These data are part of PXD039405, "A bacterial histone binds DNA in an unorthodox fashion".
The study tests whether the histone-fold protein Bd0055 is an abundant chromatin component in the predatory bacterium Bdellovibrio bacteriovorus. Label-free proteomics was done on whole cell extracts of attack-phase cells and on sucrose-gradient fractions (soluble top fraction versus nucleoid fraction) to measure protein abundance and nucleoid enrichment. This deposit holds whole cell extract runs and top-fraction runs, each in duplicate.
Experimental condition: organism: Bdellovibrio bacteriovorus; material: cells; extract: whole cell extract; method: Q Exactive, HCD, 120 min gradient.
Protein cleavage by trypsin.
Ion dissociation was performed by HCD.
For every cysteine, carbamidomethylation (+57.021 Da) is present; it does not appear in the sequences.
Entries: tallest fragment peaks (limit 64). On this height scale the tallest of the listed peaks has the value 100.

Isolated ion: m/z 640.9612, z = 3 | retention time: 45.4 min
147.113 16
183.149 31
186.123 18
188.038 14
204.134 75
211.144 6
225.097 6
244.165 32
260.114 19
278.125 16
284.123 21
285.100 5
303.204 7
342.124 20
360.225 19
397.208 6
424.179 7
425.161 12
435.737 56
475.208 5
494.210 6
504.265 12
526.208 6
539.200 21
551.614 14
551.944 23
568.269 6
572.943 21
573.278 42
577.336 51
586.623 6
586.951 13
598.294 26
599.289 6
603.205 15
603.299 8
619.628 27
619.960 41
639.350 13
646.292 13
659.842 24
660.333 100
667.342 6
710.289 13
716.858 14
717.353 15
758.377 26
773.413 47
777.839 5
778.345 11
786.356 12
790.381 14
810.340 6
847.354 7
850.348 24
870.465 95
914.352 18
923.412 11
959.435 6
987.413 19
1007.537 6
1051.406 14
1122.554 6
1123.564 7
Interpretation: GM(+15.99)HM(+15.99)NPVDHPLGGGEGVGK
Confidence: high, 99%
Chemical formula: C79H125N25O27S2
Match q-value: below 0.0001
Organism: Bdellovibrio bacteriovorus
Order taken from the database: G1-M2, P6-V7, G12-E15
Fragment assignments:
m/z 147.113: y1
m/z 204.134: y2
m/z 303.204: y3
m/z 360.225: y4
m/z 660.333: y8
m/z 773.413: y9
m/z 870.465: y10
m/z 435.737: y10²⁺
m/z 1007.537: y11
m/z 504.265: y11²⁺
m/z 1122.554: y12
m/z 659.842: y14²⁺
m/z 716.858: y15²⁺
m/z 790.381: y16²⁺
m/z 572.943: y17³⁺
m/z 342.124: b3
m/z 603.205: b5
m/z 914.352: b8
m/z 1051.406: b9
m/z 526.208: b9²⁺
m/z 186.123: y2-H2O
m/z 758.377: y16-CH4SO²⁺
m/z 923.412: y18-H2O²⁺
m/z 278.125: b3-CH4SO
m/z 425.161: b4-CH4SO
m/z 539.200: b5-CH4SO
m/z 850.348: b8-CH4SO
m/z 987.413: b9-CH4SO
m/z 619.628: precursor-CH4SO³⁺
m/z 183.149: int. PL-CO
m/z 211.144: int. PL
m/z 285.100: int. M(+15.99)H
m/z 573.278: y17³⁺ iso1
m/z 619.960: precursor-CH4SO³⁺ iso1
m/z 1123.564: y12 iso1